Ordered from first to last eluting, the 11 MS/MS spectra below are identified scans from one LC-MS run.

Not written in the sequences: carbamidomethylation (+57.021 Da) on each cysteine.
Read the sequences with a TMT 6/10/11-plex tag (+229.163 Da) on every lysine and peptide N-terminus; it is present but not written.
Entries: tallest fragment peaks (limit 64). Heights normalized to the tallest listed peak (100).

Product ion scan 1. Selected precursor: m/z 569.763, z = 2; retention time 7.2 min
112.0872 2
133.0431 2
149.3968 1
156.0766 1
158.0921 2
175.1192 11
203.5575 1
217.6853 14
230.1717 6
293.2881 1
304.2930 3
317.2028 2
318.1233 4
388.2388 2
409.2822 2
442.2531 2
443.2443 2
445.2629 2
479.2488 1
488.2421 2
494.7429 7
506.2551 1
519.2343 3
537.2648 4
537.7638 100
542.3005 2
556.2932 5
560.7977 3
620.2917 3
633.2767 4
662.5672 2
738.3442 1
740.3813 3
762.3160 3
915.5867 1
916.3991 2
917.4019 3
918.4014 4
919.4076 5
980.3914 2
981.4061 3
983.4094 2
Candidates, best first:
1. M[Oxidation]ENPSCR, fairly high
PTMs: oxidation on M1
Neutral mass: 1137.511 Da
Ion assignments: 112.0872 [imm R-NH3]; 133.0431 [imm C(cam)]; 158.0921 [y1-NH3]; 175.1192 [y1]; 230.1717 [intact tag]; 318.1233 [y2-NH3]; 442.2531 [b2-CH4SO]; 488.2421 [b2-H2O]; 519.2343 [y4]; 537.7638 [prec-CH4SO 2+]; 556.2932 [b3-CH4SO]; 620.2917 [b3]; 633.2767 [y5]; 740.3813 [b5-CH4SO]; 762.3160 [y6]

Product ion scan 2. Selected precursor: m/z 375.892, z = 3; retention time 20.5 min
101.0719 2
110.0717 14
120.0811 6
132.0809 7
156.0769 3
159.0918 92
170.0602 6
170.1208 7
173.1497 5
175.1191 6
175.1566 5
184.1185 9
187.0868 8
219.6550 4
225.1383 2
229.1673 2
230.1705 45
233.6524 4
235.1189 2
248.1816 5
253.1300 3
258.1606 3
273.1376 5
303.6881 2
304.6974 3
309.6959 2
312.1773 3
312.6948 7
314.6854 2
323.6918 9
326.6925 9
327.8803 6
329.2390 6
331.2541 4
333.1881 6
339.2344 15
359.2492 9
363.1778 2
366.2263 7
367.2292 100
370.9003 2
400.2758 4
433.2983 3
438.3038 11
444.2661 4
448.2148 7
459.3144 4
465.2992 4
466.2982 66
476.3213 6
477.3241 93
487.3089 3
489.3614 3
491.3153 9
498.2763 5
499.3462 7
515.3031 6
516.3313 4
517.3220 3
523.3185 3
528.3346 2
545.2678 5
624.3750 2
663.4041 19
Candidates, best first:
1. DVALSVHR, fairly high
2. VDALSVHR, very low
The peaks leave doubt about the order of one residue pair.
PTMs: only the fixed ones
Neutral mass: 1124.654 Da
Ion assignments (first sequence): 110.0717 [imm H]; 175.1191 [y1]; 230.1705 [intact tag]; 312.1773 [y2]; 333.1881 [y6-NH3 2+]; 444.2661 [b2]; 487.3089 [a3]; 498.2763 [y4]; 515.3031 [b3]

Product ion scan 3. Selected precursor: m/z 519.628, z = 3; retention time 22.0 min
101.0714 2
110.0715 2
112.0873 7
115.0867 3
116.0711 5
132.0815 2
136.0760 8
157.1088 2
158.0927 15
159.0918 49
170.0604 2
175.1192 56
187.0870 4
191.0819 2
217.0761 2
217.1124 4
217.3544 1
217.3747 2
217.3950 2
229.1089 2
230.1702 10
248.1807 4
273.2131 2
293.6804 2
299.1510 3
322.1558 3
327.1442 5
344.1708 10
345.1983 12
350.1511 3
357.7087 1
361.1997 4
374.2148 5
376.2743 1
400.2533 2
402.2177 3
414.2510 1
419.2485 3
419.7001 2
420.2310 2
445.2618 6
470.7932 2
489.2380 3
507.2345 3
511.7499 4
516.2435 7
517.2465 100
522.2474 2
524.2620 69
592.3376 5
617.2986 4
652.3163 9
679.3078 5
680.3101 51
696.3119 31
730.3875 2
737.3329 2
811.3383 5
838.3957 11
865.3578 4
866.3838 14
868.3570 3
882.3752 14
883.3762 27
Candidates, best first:
1. RAEQLLQDAQR, high
PTMs: only the fixed ones
Neutral mass: 1555.862 Da
Ion assignments: 101.0714 [imm Q]; 112.0873 [imm R-NH3]; 157.1088 [y1-H2O]; 158.0927 [y1-NH3]; 175.1192 [y1]; 230.1702 [intact tag]; 293.6804 [b3 2+]; 357.7087 [b4 2+]; 374.2148 [y3]; 414.2510 [b5 2+]; 470.7932 [b6 2+]; 489.2380 [y4]; 592.3376 [b8 2+]; 617.2986 [y5]; 730.3875 [y6]

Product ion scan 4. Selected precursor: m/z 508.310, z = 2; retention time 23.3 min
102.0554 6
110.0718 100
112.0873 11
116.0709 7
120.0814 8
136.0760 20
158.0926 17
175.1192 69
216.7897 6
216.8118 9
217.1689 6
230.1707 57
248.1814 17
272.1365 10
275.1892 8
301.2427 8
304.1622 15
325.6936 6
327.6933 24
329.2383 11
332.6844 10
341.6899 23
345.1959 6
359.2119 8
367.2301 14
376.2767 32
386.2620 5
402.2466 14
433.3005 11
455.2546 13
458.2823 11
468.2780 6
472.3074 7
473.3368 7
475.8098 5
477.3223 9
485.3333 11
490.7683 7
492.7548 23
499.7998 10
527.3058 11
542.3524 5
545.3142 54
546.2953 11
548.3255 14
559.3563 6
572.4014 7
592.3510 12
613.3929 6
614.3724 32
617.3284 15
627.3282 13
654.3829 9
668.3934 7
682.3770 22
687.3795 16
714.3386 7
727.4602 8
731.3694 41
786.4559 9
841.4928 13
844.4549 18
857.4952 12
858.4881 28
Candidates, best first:
1. VGVEINR, fairly high
PTMs: only the fixed ones
Neutral mass: 1014.605 Da
Ion assignments: 102.0554 [imm E]; 112.0873 [imm R-NH3]; 158.0926 [y1-NH3]; 175.1192 [y1]; 230.1707 [intact tag]; 272.1365 [y2-NH3]; 301.2427 [a1]; 329.2383 [b1]; 386.2620 [b2]; 402.2466 [y3]; 485.3333 [b3]; 499.7998 [prec-NH3 2+]; 614.3724 [b4]; 687.3795 [y6]; 727.4602 [b5]; 841.4928 [b6]
Probably co-isolated: EVSHLNALEER (3+), giving 304.1622 [y2]; 458.2823 [b2]; 545.3142 [b3]; 617.3284 [y5]; 682.3770 [b4]; 731.3694 [y6]; 844.4549 [y7]

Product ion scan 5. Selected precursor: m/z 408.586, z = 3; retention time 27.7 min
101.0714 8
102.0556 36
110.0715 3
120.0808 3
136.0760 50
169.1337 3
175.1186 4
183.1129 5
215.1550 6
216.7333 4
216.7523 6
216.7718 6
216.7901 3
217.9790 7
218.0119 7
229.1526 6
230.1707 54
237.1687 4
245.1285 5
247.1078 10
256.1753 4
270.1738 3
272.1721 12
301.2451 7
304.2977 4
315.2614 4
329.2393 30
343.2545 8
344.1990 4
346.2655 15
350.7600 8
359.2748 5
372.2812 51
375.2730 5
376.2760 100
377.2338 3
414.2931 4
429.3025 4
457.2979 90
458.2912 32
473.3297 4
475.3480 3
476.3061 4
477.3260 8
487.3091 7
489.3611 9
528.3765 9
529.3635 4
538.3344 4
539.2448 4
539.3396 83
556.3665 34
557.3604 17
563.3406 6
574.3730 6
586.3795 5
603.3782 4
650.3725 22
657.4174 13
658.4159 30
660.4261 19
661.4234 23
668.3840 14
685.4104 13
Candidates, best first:
1. FVSSPTK, high
PTMs: only the fixed ones
Neutral mass: 1222.736 Da
Ion assignments: 120.0808 [imm F]; 230.1707 [intact tag]; 376.2760 [y1]; 377.2338 [b1]; 458.2912 [b2-H2O]; 476.3061 [b2]; 477.3260 [y2]; 556.3665 [y3-H2O]; 557.3604 [y3-NH3]; 563.3406 [b3]; 574.3730 [y3]; 650.3725 [b4]

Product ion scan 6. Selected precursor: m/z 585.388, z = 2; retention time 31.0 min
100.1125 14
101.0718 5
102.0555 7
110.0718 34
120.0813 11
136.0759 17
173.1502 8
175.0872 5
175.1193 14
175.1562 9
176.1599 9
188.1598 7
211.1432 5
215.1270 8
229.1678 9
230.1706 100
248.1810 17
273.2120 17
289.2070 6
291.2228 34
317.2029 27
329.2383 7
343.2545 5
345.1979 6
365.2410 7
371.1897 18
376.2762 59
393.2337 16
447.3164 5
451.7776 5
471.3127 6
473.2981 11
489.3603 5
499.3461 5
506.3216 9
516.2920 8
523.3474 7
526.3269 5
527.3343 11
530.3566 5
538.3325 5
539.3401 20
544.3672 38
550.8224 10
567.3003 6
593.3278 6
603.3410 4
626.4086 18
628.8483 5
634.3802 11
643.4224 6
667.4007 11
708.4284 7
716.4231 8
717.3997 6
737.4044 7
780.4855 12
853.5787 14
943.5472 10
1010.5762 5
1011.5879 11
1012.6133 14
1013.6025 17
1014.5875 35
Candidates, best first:
1. SPLVPAK, fairly high
PTMs: only the fixed ones
Neutral mass: 1168.761 Da
Ion assignments: 230.1706 [intact tag]; 289.2070 [a1]; 317.2029 [b1]; 376.2762 [y1]; 447.3164 [y2]; 499.3461 [a3]; 527.3343 [b3]; 544.3672 [y3]; 626.4086 [b4]; 643.4224 [y4]; 853.5787 [y6]

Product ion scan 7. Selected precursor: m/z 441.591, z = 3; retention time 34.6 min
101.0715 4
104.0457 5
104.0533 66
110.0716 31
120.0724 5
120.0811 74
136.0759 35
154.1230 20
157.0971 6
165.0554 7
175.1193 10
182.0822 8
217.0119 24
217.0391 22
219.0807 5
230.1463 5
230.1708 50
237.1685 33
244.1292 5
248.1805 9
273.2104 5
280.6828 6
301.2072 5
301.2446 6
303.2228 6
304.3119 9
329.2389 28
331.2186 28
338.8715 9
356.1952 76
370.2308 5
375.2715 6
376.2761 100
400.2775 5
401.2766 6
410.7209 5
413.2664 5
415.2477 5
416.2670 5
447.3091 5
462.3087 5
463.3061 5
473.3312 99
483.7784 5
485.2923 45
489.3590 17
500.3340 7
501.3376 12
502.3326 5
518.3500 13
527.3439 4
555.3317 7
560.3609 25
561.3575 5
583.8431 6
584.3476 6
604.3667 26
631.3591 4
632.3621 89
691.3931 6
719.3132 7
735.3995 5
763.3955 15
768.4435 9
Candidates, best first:
1. TPGFMSPK, high
PTMs: only the fixed ones
Neutral mass: 1321.751 Da
Ion assignments: 104.0533 [imm M]; 120.0811 [imm F]; 219.0807 [int(MS)]; 230.1708 [intact tag]; 237.1685 [y2 2+]; 280.6828 [y3 2+]; 303.2228 [a1]; 331.2186 [b1]; 376.2761 [y1]; 400.2775 [a2]; 473.3312 [y2]; 485.2923 [b3]; 560.3609 [y3]; 604.3667 [a4]; 632.3621 [b4]; 691.3931 [y4]; 763.3955 [b5]

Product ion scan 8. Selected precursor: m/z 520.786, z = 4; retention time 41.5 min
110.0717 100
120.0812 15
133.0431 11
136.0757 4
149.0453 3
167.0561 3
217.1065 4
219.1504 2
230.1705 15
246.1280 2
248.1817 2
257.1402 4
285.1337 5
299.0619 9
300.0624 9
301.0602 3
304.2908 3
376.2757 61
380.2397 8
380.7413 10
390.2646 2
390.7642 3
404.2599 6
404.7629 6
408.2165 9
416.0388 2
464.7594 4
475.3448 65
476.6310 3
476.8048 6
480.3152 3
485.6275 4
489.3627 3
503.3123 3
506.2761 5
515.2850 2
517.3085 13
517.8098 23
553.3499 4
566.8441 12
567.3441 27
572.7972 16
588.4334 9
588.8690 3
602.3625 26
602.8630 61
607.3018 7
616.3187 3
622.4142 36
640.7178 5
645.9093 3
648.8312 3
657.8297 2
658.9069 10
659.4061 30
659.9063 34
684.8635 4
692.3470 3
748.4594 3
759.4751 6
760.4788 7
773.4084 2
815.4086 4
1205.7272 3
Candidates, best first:
1. LHYGDLTDSTCLVK, high
PTMs: only the fixed ones
Neutral mass: 2079.115 Da
Ion assignments: 110.0717 [imm H]; 133.0431 [imm C(cam)]; 136.0757 [imm Y]; 230.1705 [intact tag]; 376.2757 [y1]; 408.2165 [b5 2+]; 464.7594 [b6 2+]; 475.3448 [y2]; 480.3152 [b2]; 506.2761 [b7-H2O 2+]; 515.2850 [b7 2+]; 572.7972 [b8 2+]; 588.4334 [y3]; 607.3018 [b9-H2O 2+]; 616.3187 [b9 2+]; 657.8297 [b10-H2O 2+]; 748.4594 [y4]

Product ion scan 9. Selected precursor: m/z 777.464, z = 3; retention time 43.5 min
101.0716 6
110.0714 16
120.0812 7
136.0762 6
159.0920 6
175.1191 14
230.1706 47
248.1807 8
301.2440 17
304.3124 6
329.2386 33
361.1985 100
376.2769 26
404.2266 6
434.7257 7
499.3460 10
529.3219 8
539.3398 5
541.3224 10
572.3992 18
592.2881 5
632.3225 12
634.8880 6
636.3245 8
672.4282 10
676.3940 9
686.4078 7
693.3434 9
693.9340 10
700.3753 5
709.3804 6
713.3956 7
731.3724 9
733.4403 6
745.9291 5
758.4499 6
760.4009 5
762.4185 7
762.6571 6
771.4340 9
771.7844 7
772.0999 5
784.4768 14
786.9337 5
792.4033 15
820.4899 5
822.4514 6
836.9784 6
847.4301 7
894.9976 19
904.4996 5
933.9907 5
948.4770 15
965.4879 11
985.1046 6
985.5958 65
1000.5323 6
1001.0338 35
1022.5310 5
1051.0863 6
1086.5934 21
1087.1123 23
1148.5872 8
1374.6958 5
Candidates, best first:
1. KEPTKDELLLDWR, fairly high
PTMs: only the fixed ones
Neutral mass: 2329.370 Da
Ion assignments: 159.0920 [imm W]; 175.1191 [y1]; 230.1706 [intact tag]; 361.1985 [y2]; 693.9340 [b6 2+]; 758.4499 [b7 2+]; 771.7844 [prec-NH3 3+]; 985.5958 [b11 2+]

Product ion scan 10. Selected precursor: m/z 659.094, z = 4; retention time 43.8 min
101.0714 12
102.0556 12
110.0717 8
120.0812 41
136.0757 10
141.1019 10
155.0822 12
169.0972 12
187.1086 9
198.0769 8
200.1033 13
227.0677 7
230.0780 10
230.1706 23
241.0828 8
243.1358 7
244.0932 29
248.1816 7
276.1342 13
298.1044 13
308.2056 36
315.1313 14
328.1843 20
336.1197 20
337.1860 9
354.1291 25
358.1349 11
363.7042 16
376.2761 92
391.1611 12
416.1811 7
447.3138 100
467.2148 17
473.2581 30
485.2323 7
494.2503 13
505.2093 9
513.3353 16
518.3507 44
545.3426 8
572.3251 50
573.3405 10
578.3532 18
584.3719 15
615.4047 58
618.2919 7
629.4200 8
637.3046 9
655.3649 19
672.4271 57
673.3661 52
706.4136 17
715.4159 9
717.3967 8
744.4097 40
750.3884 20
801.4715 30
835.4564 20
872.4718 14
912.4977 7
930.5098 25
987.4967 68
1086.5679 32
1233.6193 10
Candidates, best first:
1. DQVTAQDVFQDNIEEGPAAK, high
PTMs: only the fixed ones
Neutral mass: 2632.347 Da
Ion assignments: 101.0714 [imm Q]; 102.0556 [imm E]; 120.0812 [imm F]; 141.1019 [int(PA-CO)]; 155.0822 [int(GP)]; 169.0972 [int(PA)]; 200.1033 [int(AQ)]; 230.0780 [int(DN)]; 230.1706 [intact tag]; 243.1358 [int(IE)]; 244.0932 [int(QD)]; 276.1342 [int(FQ)]; 308.2056 [y4 2+]; 315.1313 [int(AQD)]; 358.1349 [int(QDN)]; 376.2761 [y1]; 391.1611 [int(FQD)]; 416.1811 [int(TAQD)]; 447.3138 [y2]; 473.2581 [b2]; 518.3507 [y3]; 572.3251 [b3]; 615.4047 [y4]; 655.3649 [b4-H2O]; 672.4271 [y5]; 744.4097 [b5]; 801.4715 [y6]; 872.4718 [b6]; 912.4977 [y7-H2O]; 930.5098 [y7]; 987.4967 [b7]; 1086.5679 [b8]

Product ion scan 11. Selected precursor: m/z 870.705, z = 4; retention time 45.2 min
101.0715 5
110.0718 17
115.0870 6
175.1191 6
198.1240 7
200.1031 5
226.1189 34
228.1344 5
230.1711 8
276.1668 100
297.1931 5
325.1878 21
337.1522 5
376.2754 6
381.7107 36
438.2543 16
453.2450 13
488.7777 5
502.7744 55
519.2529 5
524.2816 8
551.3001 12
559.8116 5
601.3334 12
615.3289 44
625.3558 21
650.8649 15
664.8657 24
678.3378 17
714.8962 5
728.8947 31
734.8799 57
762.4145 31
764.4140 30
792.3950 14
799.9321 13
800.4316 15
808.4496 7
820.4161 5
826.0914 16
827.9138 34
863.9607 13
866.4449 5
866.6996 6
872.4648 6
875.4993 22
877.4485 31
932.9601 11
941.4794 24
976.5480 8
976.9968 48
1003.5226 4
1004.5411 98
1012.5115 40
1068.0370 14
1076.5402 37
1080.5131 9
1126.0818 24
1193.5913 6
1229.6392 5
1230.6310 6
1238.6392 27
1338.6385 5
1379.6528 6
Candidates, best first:
1. FTFHLEPQVQAAQVADIPAASQRPEQDTR, high
PTMs: only the fixed ones
Neutral mass: 3478.791 Da
Ion assignments: 101.0715 [imm Q]; 110.0718 [imm H]; 175.1191 [y1]; 198.1240 [int(PQ-CO)]; 200.1031 [int(QA)]; 226.1189 [int(PQ)]; 228.1344 [int(QV)]; 230.1711 [intact tag]; 276.1668 [y2]; 325.1878 [int(PQV)]; 381.7107 [b4 2+]; 438.2543 [b5 2+]; 453.2450 [int(PQVQ)]; 502.7744 [b6 2+]; 519.2529 [y4]; 524.2816 [int(PQVQA)]; 551.3001 [b7 2+]; 615.3289 [b8 2+]; 625.3558 [b3]; 664.8657 [b9 2+]; 678.3378 [y12 2+]; 728.8947 [b10 2+]; 734.8799 [y13 2+]; 762.4145 [b4]; 764.4140 [b11 2+]; 792.3950 [y14 2+]; 799.9321 [b12 2+]; 800.4316 [b12 2+ iso1]; 826.0914 [y23 3+]; 827.9138 [y15 2+]; 863.9607 [b13 2+]; 866.4449 [prec-NH3 4+]; 866.6996 [prec-NH3 4+ iso1]; 875.4993 [b5]; 877.4485 [y16 2+]; 932.9601 [y17-NH3 2+]; 941.4794 [y17 2+]; 976.5480 [a6]; 976.9968 [y18 2+]; 1004.5411 [b6]; 1012.5115 [y19 2+]; 1068.0370 [y20-NH3 2+]; 1076.5402 [y20 2+]; 1126.0818 [y21 2+]; 1238.6392 [y23 2+]; 1338.6385 [y12-NH3]

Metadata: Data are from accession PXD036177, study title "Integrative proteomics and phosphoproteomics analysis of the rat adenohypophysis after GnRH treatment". Origin (species): Rattus norvegicus. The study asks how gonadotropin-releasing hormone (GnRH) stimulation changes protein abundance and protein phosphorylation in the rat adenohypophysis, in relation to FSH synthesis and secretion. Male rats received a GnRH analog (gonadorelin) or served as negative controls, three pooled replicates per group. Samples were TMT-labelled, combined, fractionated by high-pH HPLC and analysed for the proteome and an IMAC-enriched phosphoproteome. The sample: material: adenohypophysis; multiplexed conditions: negative control and GnRH (gonadorelin) treated. Proteins were cut into peptides with trypsin. Instrument: Q Exactive HF (fragmentation by HCD).